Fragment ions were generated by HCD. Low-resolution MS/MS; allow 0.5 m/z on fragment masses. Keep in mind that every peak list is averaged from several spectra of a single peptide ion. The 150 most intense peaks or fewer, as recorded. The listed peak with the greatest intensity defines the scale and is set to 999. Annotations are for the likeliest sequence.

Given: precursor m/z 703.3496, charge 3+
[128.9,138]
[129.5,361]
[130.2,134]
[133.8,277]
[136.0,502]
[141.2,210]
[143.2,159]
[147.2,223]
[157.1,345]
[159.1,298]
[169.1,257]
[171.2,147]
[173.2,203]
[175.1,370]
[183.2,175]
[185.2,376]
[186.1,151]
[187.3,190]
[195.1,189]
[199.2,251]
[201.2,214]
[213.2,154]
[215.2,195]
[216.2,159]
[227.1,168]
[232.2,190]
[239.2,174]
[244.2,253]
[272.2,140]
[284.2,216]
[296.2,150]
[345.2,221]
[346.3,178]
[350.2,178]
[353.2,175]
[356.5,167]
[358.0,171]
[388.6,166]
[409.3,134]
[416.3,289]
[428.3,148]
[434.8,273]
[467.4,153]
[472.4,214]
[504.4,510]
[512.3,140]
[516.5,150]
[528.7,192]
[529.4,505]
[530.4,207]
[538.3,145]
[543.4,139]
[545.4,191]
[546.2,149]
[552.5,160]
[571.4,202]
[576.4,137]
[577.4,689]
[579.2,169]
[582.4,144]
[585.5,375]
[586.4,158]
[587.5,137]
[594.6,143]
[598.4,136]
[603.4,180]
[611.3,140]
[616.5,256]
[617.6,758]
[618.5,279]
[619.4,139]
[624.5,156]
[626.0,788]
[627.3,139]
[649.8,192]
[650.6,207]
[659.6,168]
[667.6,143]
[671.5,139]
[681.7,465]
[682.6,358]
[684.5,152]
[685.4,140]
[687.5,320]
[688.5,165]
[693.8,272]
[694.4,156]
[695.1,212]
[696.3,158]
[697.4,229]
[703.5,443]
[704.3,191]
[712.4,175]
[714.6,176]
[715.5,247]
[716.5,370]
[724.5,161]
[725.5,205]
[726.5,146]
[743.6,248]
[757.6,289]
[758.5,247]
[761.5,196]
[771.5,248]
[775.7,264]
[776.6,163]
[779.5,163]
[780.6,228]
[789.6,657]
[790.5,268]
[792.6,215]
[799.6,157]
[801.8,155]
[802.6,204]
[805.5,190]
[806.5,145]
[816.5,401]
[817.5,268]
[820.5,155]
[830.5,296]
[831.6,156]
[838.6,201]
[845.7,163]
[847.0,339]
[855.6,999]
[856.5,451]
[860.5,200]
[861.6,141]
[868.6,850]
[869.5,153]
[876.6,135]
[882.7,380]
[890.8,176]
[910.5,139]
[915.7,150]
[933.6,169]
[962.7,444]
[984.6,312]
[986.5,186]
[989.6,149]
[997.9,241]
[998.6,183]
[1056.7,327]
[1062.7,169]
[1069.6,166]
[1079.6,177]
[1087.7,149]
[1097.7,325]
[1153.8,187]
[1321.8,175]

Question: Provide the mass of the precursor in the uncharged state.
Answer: 2107.027 Da. Working: subtract the proton mass 1.00728 from the m/z, then multiply by 3.

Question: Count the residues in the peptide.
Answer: The peptide is 20 residues long.

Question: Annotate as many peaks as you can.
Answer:
| m/z | ion |
|---|---|
| 855.6 | y9 |
| 856.5 | y9 iso1 |
| 962.7 | y18^2+ |
| 882.7 | y17^2+ |
| 185.2 | b2 |
| 175.1 | y1 |
| 716.5 | b6 |
| 157.1 | a2 or y1-H2O |
| 847.0 | y16^2+ or b16^2+ |
| 1097.7 | y11 |
| 687.5 | y7 |
| 984.6 | y10 |
| 159.1 | imm(W) |
| 416.3 | y4 |
| 616.5 | y6 |
| 758.5 | y8 |
| 345.2 | b3 |
| 545.4 | y5 |
| 1321.8 | y13 |
| 688.5 | y7 iso1 |
| 512.3 | b5-H2O |
| 598.4 | y6-H2O |

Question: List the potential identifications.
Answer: LAC[Carbamidomethyl]ANWASHLEPAAAEGLAR, 99%

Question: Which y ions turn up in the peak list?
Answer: y1, y4, y5, y6, y7, y8, y9, y10, y11, y13, y17 and y18.

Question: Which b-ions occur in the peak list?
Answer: b2, b3 and b6.

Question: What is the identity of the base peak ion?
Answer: Peak m/z 855.6 -> y9: the last 9 residues (PAAAEGLAR), charge 1+.